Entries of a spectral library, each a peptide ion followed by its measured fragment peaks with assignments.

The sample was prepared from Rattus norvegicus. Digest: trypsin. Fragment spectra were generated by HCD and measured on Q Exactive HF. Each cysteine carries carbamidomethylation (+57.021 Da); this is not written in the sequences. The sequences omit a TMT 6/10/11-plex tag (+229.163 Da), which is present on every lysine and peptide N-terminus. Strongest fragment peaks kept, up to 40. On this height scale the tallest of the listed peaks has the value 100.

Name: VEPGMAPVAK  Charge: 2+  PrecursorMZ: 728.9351
136.076   10%; 175.119   18%; 217.287   15%; 230.171   88% "whole tag"; 246.156   86%; 301.243   11% "a1"; 329.240   29% "b1"; 343.255   12%; 376.276   32% "y1"; 430.287   25% "a2"
447.315   14% "y2"; 458.282   63% "b2"; 463.305   9%; 476.238   9%; 477.324   24%; 503.301   9%; 591.263   21%; 616.389   22%; 643.441   35% "y4"; 657.416   9%
658.399   100%; 701.443   25%; 714.477   9% "y5"; 719.374   8%; 719.906   8%; 720.393   8%; 743.399   9% "b5"; 814.434   17% "b6"; 819.425   11%; 867.480   10%
981.420   14%; 982.493   12%; 999.589   44% "y8"; 1128.635   9% "y9"; 1210.598   30%; 1298.646   17%; 1299.682   26%; 1300.652   31%; 1302.674   19%; 1303.655   8%
How sure: 99%

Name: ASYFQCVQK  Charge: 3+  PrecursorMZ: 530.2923
101.072   23% "imm(Q)"; 110.072   15%; 120.081   100% "imm(F)"; 133.043   25% "imm(C(cam))"; 136.076   48% "imm(Y)"; 198.088   11%; 216.749   6%; 217.048   8%; 230.171   33% "whole tag"; 232.112   12%
242.115   6%; 244.158   9% "y2-NH3 2+"; 248.181   17%; 276.135   7% "int. FQ"; 301.209   6% "b1"; 343.255   6%; 344.714   9%; 376.276   74% "y1"; 388.238   14% "b2"; 447.314   15%
456.340   6%; 486.325   8% "y2-H2O"; 487.309   29% "y2-NH3"; 502.320   7%; 504.335   96% "y2"; 523.309   9% "a3"; 551.304   85% "b3"; 603.404   33% "y3"; 670.384   15%; 671.432   18%
686.371   6%; 688.422   24%; 698.373   51% "b4"; 715.396   5%; 742.468   30%; 763.436   21% "y4"; 826.430   25% "b5"; 895.454   18%; 905.533   7%; 986.458   8% "b6"
How sure: 99%

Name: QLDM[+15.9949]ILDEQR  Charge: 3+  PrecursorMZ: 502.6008
101.071   11% "imm(Q)"; 110.072   100%; 120.081   19%; 167.056   16%; 175.119   25% "y1"; 230.171   45% "whole tag"; 248.181   20%; 299.062   38%; 303.178   28% "y2"; 313.713   19%
358.229   23% "b1"; 367.192   14%; 368.731   19%; 376.276   77%; 377.739   31%; 410.769   14%; 411.263   12%; 415.038   13%; 432.222   30% "y3"; 471.314   18% "b2"
479.299   13%; 480.821   14%; 489.361   55%; 490.373   10%; 514.816   11%; 540.304   13%; 547.248   74% "y4"; 579.338   14%; 586.341   66% "b3"; 614.858   17%
627.339   25%; 655.854   29%; 660.333   60% "y5"; 668.364   15%; 669.372   17%; 677.372   19%; 691.372   28%; 733.377   47% "b4"; 773.418   15% "y6"; 846.467   22% "b5"
How sure: 99%